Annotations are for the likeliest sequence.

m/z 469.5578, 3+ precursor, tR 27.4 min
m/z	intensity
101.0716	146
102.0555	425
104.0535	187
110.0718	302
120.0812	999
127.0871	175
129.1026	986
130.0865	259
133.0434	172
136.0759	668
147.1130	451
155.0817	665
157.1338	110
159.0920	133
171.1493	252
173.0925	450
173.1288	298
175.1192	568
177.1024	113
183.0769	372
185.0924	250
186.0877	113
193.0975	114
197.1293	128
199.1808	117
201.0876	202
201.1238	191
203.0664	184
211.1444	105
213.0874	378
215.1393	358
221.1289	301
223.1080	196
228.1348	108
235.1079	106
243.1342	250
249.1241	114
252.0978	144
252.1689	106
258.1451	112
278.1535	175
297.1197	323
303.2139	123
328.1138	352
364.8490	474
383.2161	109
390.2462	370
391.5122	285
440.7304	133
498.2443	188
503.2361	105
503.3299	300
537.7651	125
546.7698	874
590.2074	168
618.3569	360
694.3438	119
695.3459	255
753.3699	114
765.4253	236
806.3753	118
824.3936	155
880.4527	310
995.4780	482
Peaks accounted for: 175.1192 -> y1; 303.2139 -> y2; 390.2462 -> y3; 503.3299 -> y4; 252.1689 -> y4^2; 618.3569 -> y5; 765.4253 -> y6; 383.2161 -> y6^2; 880.4527 -> y7; 440.7304 -> y7^2; 995.4780 -> y8; 498.2443 -> y8^2; 546.7698 -> y9^2; 364.8490 -> y9^3; 201.0876 -> b2; 537.7651 -> y9-18^2; 183.0769 -> b2-18; 297.1197 -> b3-18; 102.0555 -> a1; 173.0925 -> a2; 173.1288 -> int(LS-28); 185.0924 -> int(PD-28); 186.0877 -> int(AN); 201.1238 -> int(LS); 213.0874 -> int(PD); 328.1138 -> int(PDD); 590.2074 -> int(PDDFD); 120.0812 -> immonium F
Putative IDs:
#1 EANPDDFDLSKR (almost certain)
Modifications: none
Mass error: +3.0 ppm
Intensity explained: 53%
Cleavages seen: 10 of 11
From protein: Protein MIX23 (LOC116289922, A0A6P8HCC2)
Location: 94-105
Order not fixed by the main ion series: E1-A2

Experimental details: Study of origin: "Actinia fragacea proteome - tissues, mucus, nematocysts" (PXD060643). Source organism: Actinia fragacea. Recorded for this sample: extract: SDT buffer protein extract, trypsin digest. Cleavage enzyme: trypsin. Instrument: Q Exactive HF; fragmentation: HCD.